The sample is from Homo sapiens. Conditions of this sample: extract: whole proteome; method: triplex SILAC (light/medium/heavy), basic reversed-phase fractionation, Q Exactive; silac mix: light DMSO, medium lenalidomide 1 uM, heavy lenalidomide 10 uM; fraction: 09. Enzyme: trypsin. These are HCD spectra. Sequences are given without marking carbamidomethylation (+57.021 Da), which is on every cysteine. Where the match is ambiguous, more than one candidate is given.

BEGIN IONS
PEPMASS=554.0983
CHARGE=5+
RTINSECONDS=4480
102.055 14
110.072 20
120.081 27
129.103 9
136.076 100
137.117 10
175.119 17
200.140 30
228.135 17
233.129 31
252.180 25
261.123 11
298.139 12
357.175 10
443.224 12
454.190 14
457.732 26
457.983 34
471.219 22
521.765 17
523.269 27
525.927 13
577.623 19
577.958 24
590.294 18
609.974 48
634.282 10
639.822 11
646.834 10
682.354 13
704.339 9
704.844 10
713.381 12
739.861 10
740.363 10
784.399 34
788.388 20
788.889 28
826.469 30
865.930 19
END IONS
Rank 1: NLELKDLLPYGFAIHHAGMTRVDR (very high, 99%)
Modifications: none
Calculated mass: 2765.4435 Da
Precursor error: +4.2 ppm
Protein: U5 small nuclear ribonucleoprotein 200 kDa helicase (SNRNP200, O75643)
Organism: Homo sapiens
Observed mass: 2765.455 Da
Order not shown by the fragments: N1-L2, L4-D6, G11-F12, H16-D23
Ions assigned:
- 136.076: imm Y
- 609.974: y16+++
- 784.399: y14++
- 233.129: int PY-CO
- 826.469: b7+
- 200.140: a2+
- 120.081: imm F
- 523.269: y14+++
- 577.958: y15+++ iso1
- 110.072: imm H
- 577.623: y15+++
- 865.930: y15++
- 590.294: y10++
- 175.119: y1+
- 228.135: b2+
- 521.765: y9++
- 102.055: imm E
- 682.354: y12++
- 713.381: b6+
- 261.123: int PY
- 646.834: y11++
- 357.175: b3+